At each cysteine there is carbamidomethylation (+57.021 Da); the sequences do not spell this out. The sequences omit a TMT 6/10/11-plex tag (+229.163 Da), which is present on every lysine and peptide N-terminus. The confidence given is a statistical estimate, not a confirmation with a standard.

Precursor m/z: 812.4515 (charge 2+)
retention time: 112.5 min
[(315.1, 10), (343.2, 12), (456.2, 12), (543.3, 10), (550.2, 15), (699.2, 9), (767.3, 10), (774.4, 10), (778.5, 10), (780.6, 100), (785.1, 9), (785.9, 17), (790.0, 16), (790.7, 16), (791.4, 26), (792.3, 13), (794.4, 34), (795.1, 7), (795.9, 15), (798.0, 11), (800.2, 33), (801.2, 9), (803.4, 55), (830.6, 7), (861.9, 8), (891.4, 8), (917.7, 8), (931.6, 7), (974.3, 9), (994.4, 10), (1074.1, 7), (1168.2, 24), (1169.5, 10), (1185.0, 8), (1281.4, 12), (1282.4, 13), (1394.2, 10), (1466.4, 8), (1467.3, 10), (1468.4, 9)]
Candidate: LLSSSLTTGCSLR (very high)
Molecular formula: C65[13C]4H123N18[15N]O23S
Monoisotopic mass: 1622.8864 Da
Precursor mass error: +1.2 ppm
Cleavages seen: 6 of 12
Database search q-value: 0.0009
Species: Mus musculus
Neutral mass: 1622.888 Da
Fragment annotation: y7 at 794.4, y9 at 994.4, y11 at 1168.2, y12 at 1281.4, b1 at 343.2, b2 at 456.2, b3 at 543.3, b6 at 830.6, b7 at 931.6, b5-H2O at 699.2, a1 at 315.1, p-H2O++ at 803.4

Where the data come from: Species listed for the study: Homo sapiens and Mus musculus. The study asks how loss or mutation of the proteasome shuttle UBQLN2, linked to familial ALS/FTD, changes the proteome of mouse neural tissue. This dataset is one TMT10-plex of hippocampus from Ubqln2 knockout and wild-type littermate male mice. It was split into 12 high-pH reversed-phase fractions, each analysed by SPS-MS3. Sample conditions: material: hippocampus; tmt channels: Ubqln2 knockout and wild type littermates mixed; method: TMT10-plex SPS-MS3, Orbitrap Fusion; fraction: 6. For digestion, trypsin was used. The method of fragmentation was CID. The fragment scans are low resolution (about ±0.5 m/z).